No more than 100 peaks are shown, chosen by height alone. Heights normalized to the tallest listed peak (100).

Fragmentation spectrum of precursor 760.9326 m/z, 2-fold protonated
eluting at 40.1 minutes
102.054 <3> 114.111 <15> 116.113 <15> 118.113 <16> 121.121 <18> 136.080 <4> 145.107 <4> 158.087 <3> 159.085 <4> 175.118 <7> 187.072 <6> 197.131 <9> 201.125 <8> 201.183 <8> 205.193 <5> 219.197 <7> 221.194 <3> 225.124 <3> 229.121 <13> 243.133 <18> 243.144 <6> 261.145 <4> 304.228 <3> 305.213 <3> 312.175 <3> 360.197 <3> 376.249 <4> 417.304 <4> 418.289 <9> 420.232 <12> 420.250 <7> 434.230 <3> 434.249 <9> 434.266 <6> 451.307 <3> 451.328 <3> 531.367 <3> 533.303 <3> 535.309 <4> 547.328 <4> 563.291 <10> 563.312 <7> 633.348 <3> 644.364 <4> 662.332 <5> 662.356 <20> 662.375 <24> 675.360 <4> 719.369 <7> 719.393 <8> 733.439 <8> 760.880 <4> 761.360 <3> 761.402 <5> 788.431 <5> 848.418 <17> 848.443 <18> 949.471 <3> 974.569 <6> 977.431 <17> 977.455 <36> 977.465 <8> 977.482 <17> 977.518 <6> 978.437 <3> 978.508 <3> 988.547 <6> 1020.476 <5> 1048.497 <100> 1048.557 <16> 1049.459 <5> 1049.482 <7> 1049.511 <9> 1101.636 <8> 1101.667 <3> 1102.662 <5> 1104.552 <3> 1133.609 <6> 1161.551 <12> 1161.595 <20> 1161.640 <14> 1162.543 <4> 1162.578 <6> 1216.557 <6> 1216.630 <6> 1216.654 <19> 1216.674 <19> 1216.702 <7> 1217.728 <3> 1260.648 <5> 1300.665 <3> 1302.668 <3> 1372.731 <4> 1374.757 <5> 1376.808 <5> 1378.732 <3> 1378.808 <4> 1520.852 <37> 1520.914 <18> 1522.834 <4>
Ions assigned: y1 +R (175.118); y5 (675.360); y6 +L (788.431); y8 +SL (988.547); y9 +L (1101.636); b1 +(itraq8)-D (420.232); b4 +LSL (733.439); b6 +LQ (974.569); cleaved tag (305.213); tag reporter (114.111); tag reporter (116.113); tag reporter (118.113); tag reporter (121.121)
Sequences that fit:
  (itraq8)-DLSLLQIQMR (confidence 0.90)
Molecular formula: C59[13C]7H117N18[15N]O19S
Calculated mass: 1519.8699 Da
Error: -12.7 ppm
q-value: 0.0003
Neutral mass: 1519.851 Da

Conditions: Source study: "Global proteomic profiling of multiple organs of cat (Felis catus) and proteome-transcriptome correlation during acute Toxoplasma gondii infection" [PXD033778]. Derived from Felis catus. Sample details: time: 7 days post-infection. enzyme=trypsin. Mass spectrometer used: TripleTOF 5600.